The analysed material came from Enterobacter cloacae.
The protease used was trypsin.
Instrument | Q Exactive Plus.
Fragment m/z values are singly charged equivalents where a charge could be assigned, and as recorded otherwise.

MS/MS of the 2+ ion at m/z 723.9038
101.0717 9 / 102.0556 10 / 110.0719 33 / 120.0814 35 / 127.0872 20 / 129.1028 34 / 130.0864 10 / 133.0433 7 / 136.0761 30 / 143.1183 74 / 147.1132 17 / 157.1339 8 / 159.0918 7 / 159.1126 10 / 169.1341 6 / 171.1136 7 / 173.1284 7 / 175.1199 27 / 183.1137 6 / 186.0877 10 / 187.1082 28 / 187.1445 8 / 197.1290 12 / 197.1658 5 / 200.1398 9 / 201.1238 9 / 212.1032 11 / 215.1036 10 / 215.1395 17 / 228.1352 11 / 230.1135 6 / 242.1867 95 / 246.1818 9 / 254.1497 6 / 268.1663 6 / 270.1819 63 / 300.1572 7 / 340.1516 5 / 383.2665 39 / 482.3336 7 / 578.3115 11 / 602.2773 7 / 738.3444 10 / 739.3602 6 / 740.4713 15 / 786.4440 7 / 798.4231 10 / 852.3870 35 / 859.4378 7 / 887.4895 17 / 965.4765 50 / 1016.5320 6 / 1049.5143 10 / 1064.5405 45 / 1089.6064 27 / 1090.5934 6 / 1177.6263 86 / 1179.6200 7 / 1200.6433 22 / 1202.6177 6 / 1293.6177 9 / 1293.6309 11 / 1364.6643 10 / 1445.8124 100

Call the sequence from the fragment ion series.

For precursor m/z 723.9038 and charge 2+: neutral mass 1445.793 Da.

y series, C-terminal residue first, counted from water plus a proton (19.018):
y1 147.1132: +128.0954 = K
y 578.3115: +431.1983 = a gap of unknown composition
y 738.3444: +160.0329 = C(+57.02)
y 852.3870: +114.0426 = N
y 965.4765: +113.0895 = L/I
y 1064.5405: +99.0640 = V
y 1177.6263: +113.0858 = L/I
Remaining mass between the last y ion and MH+: 269.17 = possibly L/I + R

b series, read from the N-terminus, beginning at a proton (1.007):
b1 171.1136: +170.1063 = L/I with the terminal +57.02
b2 270.1819: +99.0683 = V
b3 383.2665: +113.0846 = L/I
b4 482.3336: +99.0671 = V

Combined: (cam)-LVLVLNC(cam)[431.1983]K. These steps give only the mass of each gap. I and L are not distinguished.

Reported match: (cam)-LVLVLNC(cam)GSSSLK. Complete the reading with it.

431.1983 = GSSSL (calculated 431.202)
Total: 1445.791 Da calculated, 1445.793 Da from the precursor.

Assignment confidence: 0.85
Assigned peaks: 147.1132 -> y1 | 578.3115 -> y6 | 738.3444 -> y7 | 852.3870 -> y8 | 965.4765 -> y9 | 1064.5405 -> y10 | 1177.6263 -> y11 | 171.1136 -> b1 | 270.1819 -> b2 | 383.2665 -> b3 | 482.3336 -> b4 | 129.1028 -> y1-H2O | 130.0864 -> y1-NH3 | 143.1183 -> a1 | 242.1867 -> a2 | 173.1284 -> internal SL-CO | 183.1137 -> internal SL-H2O | 200.1398 -> internal LN-CO | 201.1238 -> internal SL | 228.1352 -> internal LN | 133.0433 -> imm. C(cam)